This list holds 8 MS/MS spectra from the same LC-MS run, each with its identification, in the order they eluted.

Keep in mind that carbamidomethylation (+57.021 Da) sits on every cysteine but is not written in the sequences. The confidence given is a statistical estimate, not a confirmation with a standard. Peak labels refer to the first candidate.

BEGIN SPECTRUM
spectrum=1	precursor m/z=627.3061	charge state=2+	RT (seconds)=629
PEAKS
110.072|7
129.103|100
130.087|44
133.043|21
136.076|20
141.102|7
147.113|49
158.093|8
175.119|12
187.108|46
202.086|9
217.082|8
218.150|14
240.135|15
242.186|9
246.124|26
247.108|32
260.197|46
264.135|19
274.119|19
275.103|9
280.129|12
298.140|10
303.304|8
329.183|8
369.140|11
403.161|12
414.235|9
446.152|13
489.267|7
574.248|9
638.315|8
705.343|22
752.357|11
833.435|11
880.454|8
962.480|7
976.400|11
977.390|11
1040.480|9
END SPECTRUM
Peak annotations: y1-H2O at 129.103 | y1 at 147.113 | y2 at 260.197 | y1-NH3 at 130.087 | y6 at 705.343 | Imm-Y at 136.076 | a2 at 264.135 | b2-H2O at 274.119 | internal-SEND at 446.152 | b3-H2O at 403.161 | b8-H2O at 976.400 | y7 at 833.435 | b8-NH3 at 977.390 | y2-H2O at 242.186 | b2-NH3 at 275.103 | internal-SE at 217.082 | y8 at 962.480 | y4 at 489.267
Best candidate: QYEKSENDLK, probability 0.99

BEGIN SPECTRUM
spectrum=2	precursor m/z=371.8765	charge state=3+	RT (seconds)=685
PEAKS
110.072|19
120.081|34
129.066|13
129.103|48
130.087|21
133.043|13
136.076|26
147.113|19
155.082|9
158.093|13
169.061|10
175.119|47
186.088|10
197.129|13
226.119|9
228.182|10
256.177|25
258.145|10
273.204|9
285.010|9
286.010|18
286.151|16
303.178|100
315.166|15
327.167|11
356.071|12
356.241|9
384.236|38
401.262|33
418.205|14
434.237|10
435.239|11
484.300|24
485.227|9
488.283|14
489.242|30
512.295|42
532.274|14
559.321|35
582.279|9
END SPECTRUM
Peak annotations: y2 at 303.178 | y1 at 175.119 | b4 at 512.295 | b3 at 384.236 | y4 at 489.242 | b2 at 256.177 | a4 at 484.300 | y2-NH3 at 286.151 | y3 at 418.205 | y1-NH3 at 158.093 | a2 at 228.182 | a3 at 356.241
Best candidate: RVQQLADQR, probability 0.99

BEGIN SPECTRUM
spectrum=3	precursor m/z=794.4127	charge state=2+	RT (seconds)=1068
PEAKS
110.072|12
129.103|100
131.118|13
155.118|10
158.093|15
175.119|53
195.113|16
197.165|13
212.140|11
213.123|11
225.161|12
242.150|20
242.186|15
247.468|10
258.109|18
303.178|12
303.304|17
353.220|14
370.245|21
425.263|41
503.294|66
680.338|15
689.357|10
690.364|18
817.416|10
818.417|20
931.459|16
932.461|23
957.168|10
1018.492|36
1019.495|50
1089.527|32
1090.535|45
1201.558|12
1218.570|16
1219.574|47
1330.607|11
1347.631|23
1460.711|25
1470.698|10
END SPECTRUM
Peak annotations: y4 at 503.294 | y1 at 175.119 | y9 at 1018.492 | y10 at 1089.527 | b3 at 370.245 | y8 at 931.459 | y11 at 1218.570 | y1-NH3 at 158.093 | b2 at 242.186 | b3-NH3 at 353.220 | b2-NH3 at 225.161 | y2 at 303.178 | y7 at 817.416 | y6 at 689.357
Best candidate: KLQEASNQADSLQR, probability 0.99

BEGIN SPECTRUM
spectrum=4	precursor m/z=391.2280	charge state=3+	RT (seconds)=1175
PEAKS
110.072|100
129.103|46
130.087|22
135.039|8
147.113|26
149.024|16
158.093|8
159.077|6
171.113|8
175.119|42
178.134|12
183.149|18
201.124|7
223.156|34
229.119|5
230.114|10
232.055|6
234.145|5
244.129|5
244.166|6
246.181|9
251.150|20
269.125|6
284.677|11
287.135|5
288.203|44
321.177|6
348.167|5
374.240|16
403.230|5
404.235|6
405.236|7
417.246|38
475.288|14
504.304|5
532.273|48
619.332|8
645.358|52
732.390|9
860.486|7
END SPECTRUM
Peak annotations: y1-H2O at 129.103 | y1 at 147.113 | y1-NH3 at 130.087 | y4 at 374.240 | y5 at 475.288 | y8 at 732.390 | y2 at 246.181 | a2 at 171.113 | y9 at 860.486
Best candidate: TPIKDAATGAVK, probability 0.99

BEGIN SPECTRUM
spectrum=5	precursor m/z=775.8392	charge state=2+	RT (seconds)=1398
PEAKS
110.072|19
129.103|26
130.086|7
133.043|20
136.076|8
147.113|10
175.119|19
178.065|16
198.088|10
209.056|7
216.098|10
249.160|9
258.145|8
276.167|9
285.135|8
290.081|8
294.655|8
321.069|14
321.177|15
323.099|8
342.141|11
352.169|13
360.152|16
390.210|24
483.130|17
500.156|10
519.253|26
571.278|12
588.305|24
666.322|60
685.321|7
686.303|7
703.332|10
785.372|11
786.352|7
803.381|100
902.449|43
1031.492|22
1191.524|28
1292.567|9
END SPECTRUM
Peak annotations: y6 at 803.381 | y5 at 666.322 | y7 at 902.449 | y9 at 1191.524 | y4 at 519.253 | y3 at 390.210 | y8 at 1031.492 | Imm-C(cam) at 133.043 | Imm-H at 110.072 | y1 at 175.119 | b4 at 360.152 | y6-H2O at 785.372 | b4-H2O at 342.141 | internal-NT at 216.098 | internal-NT-H2O at 198.088 | y10 at 1292.567 | y2 at 276.167 | internal-CE at 290.081 | internal-HF at 285.135 | y6-NH3 at 786.352
Best candidate: GSNTCEVHFENTR, probability 0.99

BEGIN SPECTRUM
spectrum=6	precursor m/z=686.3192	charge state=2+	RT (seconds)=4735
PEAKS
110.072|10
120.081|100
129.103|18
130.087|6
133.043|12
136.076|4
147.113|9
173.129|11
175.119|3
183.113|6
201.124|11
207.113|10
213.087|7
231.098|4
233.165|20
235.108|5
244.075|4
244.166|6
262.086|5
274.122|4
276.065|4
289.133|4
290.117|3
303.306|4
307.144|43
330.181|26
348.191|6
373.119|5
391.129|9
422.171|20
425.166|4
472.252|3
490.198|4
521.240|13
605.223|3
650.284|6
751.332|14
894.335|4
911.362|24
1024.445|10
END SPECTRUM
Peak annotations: Imm-F at 120.081 | y2 at 307.144 | b3-H2O at 330.181 | y7 at 911.362 | y3 at 422.171 | y1-H2O at 129.103 | y6 at 751.332 | y4 at 521.240 | Imm-C(cam) at 133.043 | b2 at 201.124 | a2 at 173.129 | y8 at 1024.445 | internal-SF-CO at 207.113 | y1 at 147.113 | internal-CTE at 391.129 | internal-TE-H2O at 213.087 | b2-H2O at 183.113 | y5 at 650.284 | y1-NH3 at 130.087 | b3 at 348.191 | internal-CTE-H2O at 373.119 | internal-SF at 235.108 | internal-CT at 262.086 | y7-NH3 at 894.335 | internal-TE at 231.098 | y2-H2O at 289.133 | internal-IC at 274.122 | internal-CTEV at 490.198 | internal-CT-H2O at 244.075 | internal-DC at 276.065 | y2-NH3 at 290.117
Best candidate: LSFICTEVDCK, probability 0.99

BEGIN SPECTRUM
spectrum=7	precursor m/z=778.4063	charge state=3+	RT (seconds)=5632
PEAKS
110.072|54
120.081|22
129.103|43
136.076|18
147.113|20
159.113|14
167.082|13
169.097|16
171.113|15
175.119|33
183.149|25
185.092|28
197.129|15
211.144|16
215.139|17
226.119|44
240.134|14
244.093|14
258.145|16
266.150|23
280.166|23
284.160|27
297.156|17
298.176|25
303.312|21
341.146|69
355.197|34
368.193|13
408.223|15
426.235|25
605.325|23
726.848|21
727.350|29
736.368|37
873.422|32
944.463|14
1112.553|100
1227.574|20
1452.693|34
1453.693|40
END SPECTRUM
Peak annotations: y10 at 1112.553 | internal-PQD at 341.146 | Imm-H at 110.072 | internal-PQ at 226.119 | y13 isotope at 1453.693 | y6 at 736.368 | internal-PSVA at 355.197 | y13 at 1452.693 | y1 at 175.119 | y7 at 873.422 | y13++ isotope at 727.350 | internal-PS at 185.092 | internal-PSV at 284.160 | b3 at 298.176 | a2 at 183.149 | internal-PSVAA at 426.235 | y5 at 605.325 | b3-H2O at 280.166 | internal-PSV-H2O at 266.150 | y13++ at 726.848 | y11 at 1227.574 | internal-IT at 215.139 | internal-SVA at 258.145 | internal-PA at 169.097 | b2 at 211.144 | internal-VP at 197.129 | internal-VA at 171.113 | internal-QD at 244.093 | internal-PAA at 240.134 | y8 at 944.463 | internal-PS-H2O at 167.082
Best candidate: LPSVAAVGSVPQDPAAHMSITER, probability 0.90

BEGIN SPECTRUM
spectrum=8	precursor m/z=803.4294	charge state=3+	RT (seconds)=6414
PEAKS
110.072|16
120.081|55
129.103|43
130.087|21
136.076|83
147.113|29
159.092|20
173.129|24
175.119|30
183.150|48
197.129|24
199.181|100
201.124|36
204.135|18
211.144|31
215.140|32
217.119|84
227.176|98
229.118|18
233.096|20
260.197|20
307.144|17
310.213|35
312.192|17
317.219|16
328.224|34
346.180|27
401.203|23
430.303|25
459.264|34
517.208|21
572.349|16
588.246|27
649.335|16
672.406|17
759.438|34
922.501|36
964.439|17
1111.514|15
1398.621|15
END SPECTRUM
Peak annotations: a2 at 199.181 | b2 at 227.176 | Imm-Y at 136.076 | internal-LP-CO at 183.150 | y1-H2O at 129.103 | internal-VE-CO at 201.124 | y9 at 922.501 | b3-H2O at 310.213 | b3 at 328.224 | b4 at 459.264 | y8 at 759.438 | internal-IT at 215.140 | internal-LP at 211.144 | y1 at 147.113 | internal-ITM at 346.180 | internal-PSSMNA at 588.246 | y4 at 430.303 | internal-IT-H2O at 197.129 | y1-NH3 at 130.087 | internal-PSSMN at 517.208 | y2 at 260.197 | internal-TM at 233.096 | internal-VE at 229.118 | y7 at 672.406 | b5 at 572.349
Best candidate: IITMLPSSMNAVEVYSGANGILK, probability 0.90

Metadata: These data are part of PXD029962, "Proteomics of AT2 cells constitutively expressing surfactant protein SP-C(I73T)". The sample is from Mus musculus. The sample: strain: C57BL/6J; material: isolated lung alveolar type 2 cells; genotype: Sftpc I73T knock-in with Emc3 deletion in AT2 cells (I73T/CreERT;Emc3 flox/flox). Peptides were produced with trypsin as the protease. The spectra come from Q Exactive HF, and fragmentation was by HCD.